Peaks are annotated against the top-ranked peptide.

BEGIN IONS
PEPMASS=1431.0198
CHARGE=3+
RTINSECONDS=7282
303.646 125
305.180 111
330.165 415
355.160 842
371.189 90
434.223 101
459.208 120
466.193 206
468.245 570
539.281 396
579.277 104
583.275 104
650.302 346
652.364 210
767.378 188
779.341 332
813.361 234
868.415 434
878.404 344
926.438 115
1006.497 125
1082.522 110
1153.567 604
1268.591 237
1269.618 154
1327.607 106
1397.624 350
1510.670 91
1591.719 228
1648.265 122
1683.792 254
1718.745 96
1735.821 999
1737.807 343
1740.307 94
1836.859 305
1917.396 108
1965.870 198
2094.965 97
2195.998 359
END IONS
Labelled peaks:
y3 +ASK 305.180
y4 +E 434.223
y6 +SE 650.302
y7 +E 779.341
y8 +V 878.404
y9 +K 1006.497
y10 +F 1153.567
y11 +D 1268.591
y12 +E 1397.624
y15 +PQI 1735.821
y15²⁺ 868.415
y16 +T 1836.859
y18 +EE 2094.965
y19 +T 2195.998
b3 +SIE 330.165
b4 +E 459.208
b7 +PQE 813.361
b8 +L 926.438
int(EPQ) 355.160
int(QEL) 371.189
int(PQEL) 468.245
int(PQELA) 539.281
int(PQELAI) 652.364
Best hit: SIEEPQELAIDSLDVTQNITEETPQIEDFKVESEEASK (prob. 90%)
Modified residues: none
Molecular formula: C183H292N44O74
Calculated mass: 4290.0438 Da
Error: -1.5 ppm
Bonds covered: 17 of 37
Source protein: Helix-turn-helix domain-containing protein (IGS65_007530, A0AAX1K288)
Species: Streptococcus mutans
Observed mass: 4290.038 Da
Order not fixed by the main ion series: S1-E3, P5-E7, A9-I19, P24-I26, S33-E34, A36-K38

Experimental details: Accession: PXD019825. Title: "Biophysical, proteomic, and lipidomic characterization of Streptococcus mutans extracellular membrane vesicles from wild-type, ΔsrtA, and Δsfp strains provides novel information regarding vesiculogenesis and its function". Sampled organism(s): Streptococcus mutans serotype C. Sample details: material: cytoplasmic membrane; medium: Terleckyj defined medium; genotype: srtA deletion. enzyme=trypsin. Instrument of acquisition: Q Exactive HF.